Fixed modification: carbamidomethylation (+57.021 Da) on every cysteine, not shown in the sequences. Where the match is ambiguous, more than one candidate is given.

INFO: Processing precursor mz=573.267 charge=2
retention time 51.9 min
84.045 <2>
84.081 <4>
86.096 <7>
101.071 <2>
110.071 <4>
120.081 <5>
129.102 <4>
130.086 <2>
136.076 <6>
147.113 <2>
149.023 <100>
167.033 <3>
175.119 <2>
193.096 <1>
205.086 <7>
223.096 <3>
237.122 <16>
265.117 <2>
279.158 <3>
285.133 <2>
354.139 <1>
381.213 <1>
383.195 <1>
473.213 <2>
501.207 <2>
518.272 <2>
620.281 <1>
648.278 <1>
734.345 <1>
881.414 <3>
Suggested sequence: TYFTDHFSK
Est. probability: 99%
Other contenders: none found
Modifications: none
Elemental formula: C54H72N12O16
Calculated monoisotopic mass: 1144.5189 Da
Cleavages seen: 5 of 8
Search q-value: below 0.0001
Annotation:
immonium K-NH3: 84.081
immonium H: 110.071
immonium F: 120.081
y1-H2O: 129.102
y1-NH3: 130.086
immonium Y: 136.076
y1: 147.113
a2: 237.122
b2: 265.117
internal TDH: 354.139
y3: 381.213
internal FTDH: 501.207
y4: 518.272
y6: 734.345
y7: 881.414

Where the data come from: The sample is from Schistosoma mansoni. Recorded for this sample: material: male head; time: adult, 45 days after mouse infection; sex: male. Cleavage enzyme: trypsin.